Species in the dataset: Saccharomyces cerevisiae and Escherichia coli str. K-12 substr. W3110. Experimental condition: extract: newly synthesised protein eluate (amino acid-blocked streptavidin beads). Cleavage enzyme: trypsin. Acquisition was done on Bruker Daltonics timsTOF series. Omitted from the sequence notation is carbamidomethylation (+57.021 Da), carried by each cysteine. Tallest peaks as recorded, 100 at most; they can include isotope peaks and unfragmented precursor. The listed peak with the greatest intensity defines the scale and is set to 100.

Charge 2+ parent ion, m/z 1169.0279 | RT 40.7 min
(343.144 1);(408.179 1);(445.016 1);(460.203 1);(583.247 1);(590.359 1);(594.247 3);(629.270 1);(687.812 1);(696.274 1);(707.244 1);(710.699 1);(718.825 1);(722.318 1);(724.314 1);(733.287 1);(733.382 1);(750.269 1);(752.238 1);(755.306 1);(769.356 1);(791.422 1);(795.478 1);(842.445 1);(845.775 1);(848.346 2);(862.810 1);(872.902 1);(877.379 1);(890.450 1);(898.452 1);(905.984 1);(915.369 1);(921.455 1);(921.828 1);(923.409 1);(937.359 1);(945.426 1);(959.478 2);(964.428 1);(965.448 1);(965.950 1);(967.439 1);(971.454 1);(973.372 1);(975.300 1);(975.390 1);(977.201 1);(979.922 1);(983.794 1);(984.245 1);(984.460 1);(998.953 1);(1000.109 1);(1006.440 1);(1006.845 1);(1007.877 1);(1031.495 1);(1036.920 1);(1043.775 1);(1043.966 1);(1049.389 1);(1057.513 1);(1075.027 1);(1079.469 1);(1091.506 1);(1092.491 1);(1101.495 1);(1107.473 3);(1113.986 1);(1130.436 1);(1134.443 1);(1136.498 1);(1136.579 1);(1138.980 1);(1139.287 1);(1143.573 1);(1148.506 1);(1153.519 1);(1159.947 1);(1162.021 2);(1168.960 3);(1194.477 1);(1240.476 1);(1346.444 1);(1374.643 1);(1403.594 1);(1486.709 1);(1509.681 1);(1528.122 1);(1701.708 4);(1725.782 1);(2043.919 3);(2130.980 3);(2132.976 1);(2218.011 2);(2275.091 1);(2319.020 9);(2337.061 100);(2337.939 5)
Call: FGSSISGSHVAIDDIEGAWNSST
Confidence: 60%
Alternative assignments: none in contention
Precursor neutral mass: 2336.041 Da
Peak assignments:
408.179: y4
594.247: y5
722.318: y7
923.409: y18++
964.428: y9
965.448: b19++
965.950: b19++ 13C
971.454: y19-NH3++
1079.469: y10
1143.573: b12
1194.477: y11
1486.709: b15
2043.919: b20
2130.980: b21
2132.976: y21
2218.011: b22
2337.061: precursor